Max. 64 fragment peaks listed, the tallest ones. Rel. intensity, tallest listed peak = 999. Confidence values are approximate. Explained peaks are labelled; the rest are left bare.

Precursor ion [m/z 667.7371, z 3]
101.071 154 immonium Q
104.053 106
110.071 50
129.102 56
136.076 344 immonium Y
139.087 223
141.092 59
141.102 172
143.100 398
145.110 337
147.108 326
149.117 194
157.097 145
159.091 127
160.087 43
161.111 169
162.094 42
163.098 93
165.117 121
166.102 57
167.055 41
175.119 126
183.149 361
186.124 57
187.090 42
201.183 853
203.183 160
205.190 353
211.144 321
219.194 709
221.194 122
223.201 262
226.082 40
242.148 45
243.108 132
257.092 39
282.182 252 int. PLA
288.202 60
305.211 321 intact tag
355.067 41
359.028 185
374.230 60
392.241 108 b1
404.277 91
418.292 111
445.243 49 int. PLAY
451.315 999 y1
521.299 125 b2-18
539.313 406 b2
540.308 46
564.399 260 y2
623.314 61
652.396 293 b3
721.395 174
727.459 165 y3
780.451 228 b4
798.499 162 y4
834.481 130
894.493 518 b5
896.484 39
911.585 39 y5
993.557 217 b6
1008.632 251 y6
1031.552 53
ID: (+304.21)-SFLQNVPLAYLK(+304.21)
Confidence: 0.99
Other candidates: none in contention
Mods: an iTRAQ 8-plex tag on the N-terminus and an iTRAQ 8-plex tag on K12
Calculated mass: 2000.1920 Da
Intensity explained: 40%
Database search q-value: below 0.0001
Source protein: NADH dehydrogenase [ubiquinone] 1 alpha subcomplex subunit 10, mitochondrial (A0A3Q1EU96)
Protein's organism: Acanthochromis polyacanthus
Precursor neutral mass: 2000.189 Da
Order not shown by the fragments: none

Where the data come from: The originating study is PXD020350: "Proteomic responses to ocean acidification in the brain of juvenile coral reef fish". The origin of the sample is Acanthochromis polyacanthus. Experimental condition: material: whole brain; time: juvenile, 5 weeks old; extract: protein, tryptic peptides, SCX fractionated; mixed channels: control and elevated CO2 (short-term, long-term, inter-generational) for sensitive and tolerant parental phenotypes. Cleaved with trypsin. MS instrument: Q Exactive HF.